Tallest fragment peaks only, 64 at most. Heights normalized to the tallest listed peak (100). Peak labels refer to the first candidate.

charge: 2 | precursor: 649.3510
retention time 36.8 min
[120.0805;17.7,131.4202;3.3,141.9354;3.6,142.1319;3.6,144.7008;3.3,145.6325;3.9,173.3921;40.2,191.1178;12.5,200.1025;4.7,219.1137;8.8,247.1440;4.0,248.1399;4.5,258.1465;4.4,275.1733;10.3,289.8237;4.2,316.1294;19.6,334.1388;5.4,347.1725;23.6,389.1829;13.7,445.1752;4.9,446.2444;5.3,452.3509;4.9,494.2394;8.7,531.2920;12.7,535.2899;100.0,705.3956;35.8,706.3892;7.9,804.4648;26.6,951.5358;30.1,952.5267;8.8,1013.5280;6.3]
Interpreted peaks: 275.1733 y2; 535.2899 y4; 705.3956 y6; 804.4648 y7; 951.5358 y8; 219.1137 b2; 347.1725 b3; 494.2394 b4; 258.1465 y2-NH3; 191.1178 a2; 200.1025 int AQ; 247.1440 int FV; 389.1829 int PYQ; 446.2444 int AQFV; 120.0805 imm(F)
Putative peptide: FAQFVGIPYQK - almost certain
Modifications: none
Chemical formula: C64H92N14O15
Calculated monoisotopic mass: 1296.6867 Da
Intensity explained: 69%
Cleavages seen: 6 of 10
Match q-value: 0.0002
Protein match: Septum formation-related domain-containing protein (FEAC_27440, A0A0D8FRB0)
Residues: 110-120
Taxon: Ferrimicrobium acidiphilum
Order not shown by the fragments: F1-A2, G6-I7, P8-Y9, Q10-K11

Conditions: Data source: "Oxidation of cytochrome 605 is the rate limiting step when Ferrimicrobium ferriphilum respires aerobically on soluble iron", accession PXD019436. The material is from Ferrimicrobium acidiphilum DSM 19497. Sample conditions: run type: fraction series; strain: DSM 19497; material: cells; fraction: basic reverse phase fraction 03. Protease for the digest: trypsin. Instrument: Orbitrap Fusion, HCD.